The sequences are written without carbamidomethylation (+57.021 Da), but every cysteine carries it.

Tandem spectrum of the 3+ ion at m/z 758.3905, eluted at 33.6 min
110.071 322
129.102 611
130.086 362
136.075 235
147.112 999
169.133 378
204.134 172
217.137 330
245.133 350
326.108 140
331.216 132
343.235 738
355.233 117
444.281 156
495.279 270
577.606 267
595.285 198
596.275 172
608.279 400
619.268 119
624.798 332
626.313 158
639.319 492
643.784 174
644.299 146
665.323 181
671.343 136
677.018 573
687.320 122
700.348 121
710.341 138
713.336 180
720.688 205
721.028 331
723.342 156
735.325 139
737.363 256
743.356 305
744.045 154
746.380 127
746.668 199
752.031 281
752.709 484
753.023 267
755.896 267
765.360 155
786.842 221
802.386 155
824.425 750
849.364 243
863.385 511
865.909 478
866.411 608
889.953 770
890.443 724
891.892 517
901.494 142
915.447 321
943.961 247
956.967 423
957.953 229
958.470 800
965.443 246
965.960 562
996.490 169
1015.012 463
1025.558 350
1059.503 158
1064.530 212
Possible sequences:
  LMLHMHVDRDPQEQVTPVK: 0.99
Modifications: none | Molecular formula: C98H161N29O29S2 | Monoisotopic mass: 2272.1456 Da | Precursor mass error: +1.8 ppm | Bonds covered: 11 of 18 | Measured neutral mass: 2272.150 Da | Stretches of unproven order: L1-M2, V7-D10, P11-Q12, E13-Q14, P17-V18
What each peak is: 110.071 = H immonium, 129.102 = y1-H2O+, 130.086 = y1-NH3+, 147.112 = y1+, 217.137 = a2+, 245.133 = b2+, 343.235 = y3+, 444.281 = y4+, 495.279 = b4+, 624.798 = b10++, 626.313 = b5+, 639.319 = y16+++, 677.018 = y17+++, 737.363 = b12++, 752.709 = precursor-NH3+++, 755.896 = y13++, 824.425 = y14++, 865.909 = b14++, 866.411 = b14++ isotope, 889.953 = y15++, 915.447 = b15++, 956.967 = b16-H2O++, 958.470 = y16++, 965.960 = b16++, 1015.012 = y17++, 1025.558 = y9+

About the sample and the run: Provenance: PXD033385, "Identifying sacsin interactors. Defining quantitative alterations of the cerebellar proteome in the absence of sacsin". Species in the dataset: Homo sapiens and Mus musculus. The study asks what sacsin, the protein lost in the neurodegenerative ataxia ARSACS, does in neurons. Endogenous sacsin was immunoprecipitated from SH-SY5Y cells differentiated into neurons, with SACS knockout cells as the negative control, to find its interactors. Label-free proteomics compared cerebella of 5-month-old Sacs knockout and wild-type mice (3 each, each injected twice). Conditions of this sample: strain: C57BL/6; material: cerebellum; genotype: Sacs knockout; extract: whole tissue lysate (8 M urea); method: Orbitrap Exploris 480. The peptides result from digestion with trypsin. The method of fragmentation was HCD.